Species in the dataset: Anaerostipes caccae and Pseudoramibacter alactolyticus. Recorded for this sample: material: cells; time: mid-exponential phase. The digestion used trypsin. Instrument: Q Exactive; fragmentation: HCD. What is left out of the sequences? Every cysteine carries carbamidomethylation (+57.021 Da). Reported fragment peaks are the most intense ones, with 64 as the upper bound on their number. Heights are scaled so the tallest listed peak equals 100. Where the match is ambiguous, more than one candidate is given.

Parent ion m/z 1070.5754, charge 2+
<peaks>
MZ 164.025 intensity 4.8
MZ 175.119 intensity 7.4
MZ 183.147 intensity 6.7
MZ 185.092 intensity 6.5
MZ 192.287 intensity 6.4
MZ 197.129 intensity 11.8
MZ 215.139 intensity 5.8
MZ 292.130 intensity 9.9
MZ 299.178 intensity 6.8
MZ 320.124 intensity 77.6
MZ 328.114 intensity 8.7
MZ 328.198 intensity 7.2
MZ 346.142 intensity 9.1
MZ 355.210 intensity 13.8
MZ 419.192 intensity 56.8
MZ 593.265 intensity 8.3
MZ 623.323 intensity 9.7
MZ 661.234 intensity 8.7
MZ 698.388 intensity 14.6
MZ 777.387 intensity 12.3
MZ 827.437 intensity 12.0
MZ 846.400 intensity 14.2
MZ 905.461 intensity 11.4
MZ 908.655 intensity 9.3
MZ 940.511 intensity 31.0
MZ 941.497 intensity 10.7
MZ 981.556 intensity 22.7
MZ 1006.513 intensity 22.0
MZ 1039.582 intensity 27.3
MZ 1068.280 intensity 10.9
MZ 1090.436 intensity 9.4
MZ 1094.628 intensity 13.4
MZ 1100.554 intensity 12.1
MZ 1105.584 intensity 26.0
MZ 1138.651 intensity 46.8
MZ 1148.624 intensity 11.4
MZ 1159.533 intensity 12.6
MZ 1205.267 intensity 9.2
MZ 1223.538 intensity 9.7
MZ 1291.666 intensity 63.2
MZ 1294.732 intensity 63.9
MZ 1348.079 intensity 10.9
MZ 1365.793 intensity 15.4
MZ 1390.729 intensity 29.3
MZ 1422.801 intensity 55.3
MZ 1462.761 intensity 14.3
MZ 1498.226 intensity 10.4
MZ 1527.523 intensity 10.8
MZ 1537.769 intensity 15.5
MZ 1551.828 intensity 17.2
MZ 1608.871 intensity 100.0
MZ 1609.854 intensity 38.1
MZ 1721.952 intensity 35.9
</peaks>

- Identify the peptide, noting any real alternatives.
  DGFVIGEGAGVVVLETLEHAK, probability 0.99

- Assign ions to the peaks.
  1608.871 [y16], 320.124 [b3], 1294.732 [y12], 419.192 [b4], 1422.801 [y14], 1138.651 [y10], 1721.952 [y17], 940.511 [y8], 1039.582 [y9], 1551.828 [y15], 1365.793 [y13], 698.388 [y6], 846.400 [b9], 355.210 [y3], 827.437 [y7], 197.129 [TL-H2O internal], 292.130 [a3], 215.139 [TL internal]
Another precursor seems to contribute: SSGEELFVWVTCPFVLNR (2+, m/z 1070.53): 175.119 [y1], 1006.513 [y8], 1105.584 [y9], 1291.666 [y10], 1390.729 [y11]